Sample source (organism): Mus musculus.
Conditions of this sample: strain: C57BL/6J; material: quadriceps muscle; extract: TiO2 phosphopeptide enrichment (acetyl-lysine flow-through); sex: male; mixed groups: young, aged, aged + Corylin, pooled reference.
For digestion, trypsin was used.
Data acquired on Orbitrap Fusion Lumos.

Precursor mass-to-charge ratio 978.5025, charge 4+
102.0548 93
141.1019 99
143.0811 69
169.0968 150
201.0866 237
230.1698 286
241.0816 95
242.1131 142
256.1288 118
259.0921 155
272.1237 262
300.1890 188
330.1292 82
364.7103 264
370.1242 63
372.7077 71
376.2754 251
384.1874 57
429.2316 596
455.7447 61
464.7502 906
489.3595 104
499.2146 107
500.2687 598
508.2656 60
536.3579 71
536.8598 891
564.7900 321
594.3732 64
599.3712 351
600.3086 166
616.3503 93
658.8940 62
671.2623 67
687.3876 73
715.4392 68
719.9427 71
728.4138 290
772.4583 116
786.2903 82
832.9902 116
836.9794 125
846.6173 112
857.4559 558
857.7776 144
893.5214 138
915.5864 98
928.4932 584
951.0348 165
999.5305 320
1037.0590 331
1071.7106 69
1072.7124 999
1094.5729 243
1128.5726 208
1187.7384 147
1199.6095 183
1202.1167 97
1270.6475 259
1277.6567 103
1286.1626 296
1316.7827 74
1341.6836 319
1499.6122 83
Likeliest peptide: (ac)-AQK(tmt)EEAAEAAAPASQNGDDLENLEDPEK(tmt)LK(tmt)
How sure: 0.90
Other candidates: nothing close
Chemical formula: C158[13C]12H275N40[15N]3O61
Calculated mass: 3910.0052 Da
Matched intensity: 87%
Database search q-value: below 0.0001
Protein's organism: Mus musculus
Residues whose order the peaks leave open: A1-Q2, P12-N16, G17-D18, P26-E27
Assigned peaks: y1 = 376.2754, y2 = 489.3595, y3 = 846.6173, y5 = 1072.7124, y5++ = 536.8598, y6 = 1187.7384, y6++ = 594.3732, y7 = 1316.7827, y7++ = 658.8940, y8++ = 715.4392, y9++ = 772.4583, y10++ = 836.9794, y11++ = 893.5214, y12++ = 951.0348, y14++ = 1037.0590, b2 = 242.1131, b3 = 599.3712, b3++ = 300.1890, b4 = 728.4138, b4++ = 364.7103, b5 = 857.4559, b5++ = 429.2316, b6 = 928.4932, b6++ = 464.7502, b7 = 999.5305, b7++ = 500.2687, b8 = 1128.5726, b8++ = 564.7900, b9 = 1199.6095, b9++ = 600.3086, b10 = 1270.6475, b11 = 1341.6836, b6-H2O++ = 455.7447, int AP-CO = 141.1019, int AA = 143.0811, int AP = 169.0968, int EA = 201.0866, int EE-H2O = 241.0816, int PAS = 256.1288, int EE = 259.0921, int EAA = 272.1237, int EEA = 330.1292, int PASQ = 384.1874, int K(tmt)EE = 616.3503, int K(tmt)EEA = 687.3876, immonium E = 102.0548, intact tag = 230.1698